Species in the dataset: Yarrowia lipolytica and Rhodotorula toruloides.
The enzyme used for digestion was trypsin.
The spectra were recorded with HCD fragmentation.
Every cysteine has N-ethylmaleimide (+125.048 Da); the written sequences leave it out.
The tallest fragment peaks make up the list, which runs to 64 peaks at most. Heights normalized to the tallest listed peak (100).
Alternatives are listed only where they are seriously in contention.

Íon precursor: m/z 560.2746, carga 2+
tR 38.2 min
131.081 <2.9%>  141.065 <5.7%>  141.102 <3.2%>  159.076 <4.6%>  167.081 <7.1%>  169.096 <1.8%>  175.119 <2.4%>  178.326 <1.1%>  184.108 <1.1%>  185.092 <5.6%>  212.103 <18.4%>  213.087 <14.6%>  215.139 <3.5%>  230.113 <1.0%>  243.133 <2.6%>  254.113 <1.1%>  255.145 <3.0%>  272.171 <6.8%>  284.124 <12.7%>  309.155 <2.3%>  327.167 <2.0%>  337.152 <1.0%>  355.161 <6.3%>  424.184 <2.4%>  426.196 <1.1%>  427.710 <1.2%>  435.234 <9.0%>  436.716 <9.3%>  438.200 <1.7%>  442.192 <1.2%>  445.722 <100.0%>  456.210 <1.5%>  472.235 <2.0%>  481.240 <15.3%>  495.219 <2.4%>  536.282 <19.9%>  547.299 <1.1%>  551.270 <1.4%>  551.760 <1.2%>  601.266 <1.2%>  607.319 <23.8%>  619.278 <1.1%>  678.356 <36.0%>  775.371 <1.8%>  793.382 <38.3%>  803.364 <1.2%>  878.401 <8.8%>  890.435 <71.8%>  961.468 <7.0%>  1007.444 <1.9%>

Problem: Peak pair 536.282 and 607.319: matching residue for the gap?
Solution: Gap 71.037: alanine (A), residue mass 71.037.

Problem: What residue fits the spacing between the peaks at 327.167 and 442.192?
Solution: The spacing comes out at 115.025. That corresponds to aspartate (D), residue mass 115.027.

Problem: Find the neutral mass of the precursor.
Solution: Evaluating 2 × (m/z − 1.00728) gives 1118.535 Da.

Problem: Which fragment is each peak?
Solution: 131.081 a2+ | 141.065 b2-H2O+ | 141.102 internal-AP-CO | 159.076 b2+ | 169.096 internal-AP | 175.119 y1+ | 185.092 internal-PD-CO | 212.103 b3-H2O+ | 213.087 internal-PD | 230.113 b3+ | 255.145 y2-NH3+ | 272.171 y2+ | 284.124 internal-APD | 309.155 b4-H2O+ | 327.167 b4+ | 355.161 internal-APDA | 424.184 b5-H2O+ | 435.234 y3+ | 436.716 y8-H2O++ | 442.192 b5+ | 445.722 y8++ | 456.210 internal-PDAAT | 472.235 y9-H2O++ | 481.240 y9++ | 495.219 b6-H2O+ | 536.282 y4+ | 551.270 p-H2O++ | 551.760 p-NH3++ | 607.319 y5+ | 678.356 y6+ | 775.371 y7-H2O+ | 793.382 y7+ | 890.435 y8+ | 961.468 y9+

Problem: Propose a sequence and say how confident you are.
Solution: ASAPDAATYPR
Chance of being right: 99%
Other contenders: none close